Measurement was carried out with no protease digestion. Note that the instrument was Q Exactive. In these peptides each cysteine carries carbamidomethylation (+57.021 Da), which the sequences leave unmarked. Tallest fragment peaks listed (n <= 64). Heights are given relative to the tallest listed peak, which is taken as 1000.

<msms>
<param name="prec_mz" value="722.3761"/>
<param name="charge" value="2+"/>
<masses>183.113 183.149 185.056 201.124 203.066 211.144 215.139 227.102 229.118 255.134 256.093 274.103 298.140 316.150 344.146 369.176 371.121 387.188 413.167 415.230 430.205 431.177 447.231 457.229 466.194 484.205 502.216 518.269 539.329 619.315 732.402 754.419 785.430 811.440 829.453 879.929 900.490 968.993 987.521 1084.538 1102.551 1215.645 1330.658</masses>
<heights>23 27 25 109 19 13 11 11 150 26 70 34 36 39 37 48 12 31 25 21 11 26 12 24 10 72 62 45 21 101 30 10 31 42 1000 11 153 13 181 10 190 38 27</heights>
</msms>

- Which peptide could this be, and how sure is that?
  LDIDSAPITARNTG - 99%

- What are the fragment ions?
  183.149  internal PI-CO
185.056  internal DS-H2O
201.124  a2
203.066  internal DS
211.144  internal PI
215.139  internal IT
229.118  b2
274.103  y3-NH3
298.140  internal IDS-H2O
316.150  internal IDS
344.146  internal DID
387.188  internal IDSA
415.230  y8++
430.205  y4-NH3
431.177  internal DIDS
447.231  y4
457.229  b4
518.269  y5
539.329  internal PITAR
619.315  y6
732.402  y7
811.440  y8-H2O
829.453  y8
900.490  y9
987.521  y10
1084.538  y11-H2O
1102.551  y11
1330.658  y13

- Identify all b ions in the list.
  b2 and b4.

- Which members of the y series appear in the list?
  y4, y5, y6, y7, y8, y9, y10, y11 and y13.

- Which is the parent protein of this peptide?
  Pyruvate kinase PKM (Pkm, P52480, Mus musculus), residues 33 to 46.